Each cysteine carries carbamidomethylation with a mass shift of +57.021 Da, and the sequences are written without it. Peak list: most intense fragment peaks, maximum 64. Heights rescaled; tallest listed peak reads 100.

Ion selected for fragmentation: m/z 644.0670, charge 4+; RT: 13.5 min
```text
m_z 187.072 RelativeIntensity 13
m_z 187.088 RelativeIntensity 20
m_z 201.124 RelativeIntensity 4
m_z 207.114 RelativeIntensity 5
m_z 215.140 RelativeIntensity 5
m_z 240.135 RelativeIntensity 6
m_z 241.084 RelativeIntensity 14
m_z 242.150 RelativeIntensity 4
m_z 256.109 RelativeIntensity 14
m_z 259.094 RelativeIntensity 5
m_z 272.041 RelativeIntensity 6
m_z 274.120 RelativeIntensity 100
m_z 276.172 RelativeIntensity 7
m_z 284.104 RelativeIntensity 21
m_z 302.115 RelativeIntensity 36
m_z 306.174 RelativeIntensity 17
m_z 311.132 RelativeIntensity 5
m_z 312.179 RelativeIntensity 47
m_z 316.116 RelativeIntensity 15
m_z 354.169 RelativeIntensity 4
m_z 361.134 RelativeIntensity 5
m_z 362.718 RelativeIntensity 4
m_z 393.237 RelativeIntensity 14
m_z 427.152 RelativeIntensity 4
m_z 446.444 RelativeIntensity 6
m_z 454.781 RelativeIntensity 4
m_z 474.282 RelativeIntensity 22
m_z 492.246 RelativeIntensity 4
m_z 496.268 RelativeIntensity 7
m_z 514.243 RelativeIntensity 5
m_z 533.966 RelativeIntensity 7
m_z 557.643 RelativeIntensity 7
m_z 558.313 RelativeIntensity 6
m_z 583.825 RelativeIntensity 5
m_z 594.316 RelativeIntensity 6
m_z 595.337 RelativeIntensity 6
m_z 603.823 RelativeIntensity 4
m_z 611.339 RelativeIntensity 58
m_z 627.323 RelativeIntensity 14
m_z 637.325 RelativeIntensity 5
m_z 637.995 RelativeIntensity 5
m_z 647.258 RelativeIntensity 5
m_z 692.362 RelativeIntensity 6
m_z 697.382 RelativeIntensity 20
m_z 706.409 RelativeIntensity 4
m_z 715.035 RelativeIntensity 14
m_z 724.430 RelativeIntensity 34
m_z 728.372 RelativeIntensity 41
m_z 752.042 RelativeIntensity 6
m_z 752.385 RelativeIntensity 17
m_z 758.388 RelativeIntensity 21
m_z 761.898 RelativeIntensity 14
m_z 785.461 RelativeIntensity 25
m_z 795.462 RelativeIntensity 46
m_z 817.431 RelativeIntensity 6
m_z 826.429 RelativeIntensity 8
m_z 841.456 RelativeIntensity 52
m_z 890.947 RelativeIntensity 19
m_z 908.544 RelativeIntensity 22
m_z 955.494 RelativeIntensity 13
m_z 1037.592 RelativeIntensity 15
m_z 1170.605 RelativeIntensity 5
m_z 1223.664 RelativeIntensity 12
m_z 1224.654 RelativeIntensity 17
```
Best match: DWESFKEEEGIGEELAIHNRGK
Conf.: 99%
Precursor error: +7.6 ppm; Bond coverage: 14 of 21; Protein match: Craniofacial development protein 1 (CFDP1, Q9UEE9); Residues: 247-268
Peak labels: a2 = 274.120 | y5 = 611.339 | y7 = 795.462 | b2 = 302.115 | y6 = 724.430 | y4 = 474.282 | y8 = 908.544 | b2-18 = 284.104 | y13^2 = 697.382 | y16^2 = 890.947 | y5^2 = 306.174 | internal EEG = 316.116 | y9 = 1037.592 | y14^2 = 761.898 | internal EE-18 = 241.084 | y19^3 = 715.035 | internal EG = 187.072 | y11 = 1223.664 | y15^2 = 826.429 | internal FK = 276.172 | y5-17 = 594.316 | y15-18^2 = 817.431 | internal EE = 259.094 | y10^2 = 583.825 | b5-18 = 647.258 | y11-17^2 = 603.823 | internal ESFK = 492.246 | y6^3 = 242.150 | y8^2 = 454.781 | y6^2 = 362.718

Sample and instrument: Sample source (organism): Homo sapiens. Experimental condition: method: Asp-N digestion; ptm analysed: acetylation. Fragmentation was carried out by HCD.